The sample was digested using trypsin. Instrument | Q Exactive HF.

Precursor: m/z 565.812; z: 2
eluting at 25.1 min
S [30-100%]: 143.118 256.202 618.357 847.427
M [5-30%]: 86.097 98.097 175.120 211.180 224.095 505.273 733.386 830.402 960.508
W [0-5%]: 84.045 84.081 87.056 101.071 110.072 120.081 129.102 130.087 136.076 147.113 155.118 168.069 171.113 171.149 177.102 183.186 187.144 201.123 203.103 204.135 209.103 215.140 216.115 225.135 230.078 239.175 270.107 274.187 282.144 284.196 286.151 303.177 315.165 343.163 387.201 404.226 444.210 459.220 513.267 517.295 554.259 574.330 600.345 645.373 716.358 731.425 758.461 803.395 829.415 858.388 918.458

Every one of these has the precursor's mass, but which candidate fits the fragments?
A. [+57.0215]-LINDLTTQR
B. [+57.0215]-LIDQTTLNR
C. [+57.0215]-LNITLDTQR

A

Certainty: 90%
Peak assignments: 84.045 imm Q-NH3; 86.097 imm L/I; 87.056 imm N; 101.071 imm Q; 143.118 a1; 171.113 b1; 175.120 y1; 187.144 internal LT-CO; 203.103 internal TT; 215.140 internal LT; 230.078 internal ND; 256.202 a2; 284.196 b2; 286.151 y2-NH3; 303.177 y2; 343.163 internal IND; 387.201 y3-NH3; 404.226 y3; 444.210 internal NDLT; 505.273 y4; 513.267 b4; 600.345 y5-H2O; 618.357 y5; 716.358 y6-NH3; 733.386 y6; 829.415 y7-H2O; 830.402 y7-NH3; 847.427 y7; 960.508 y8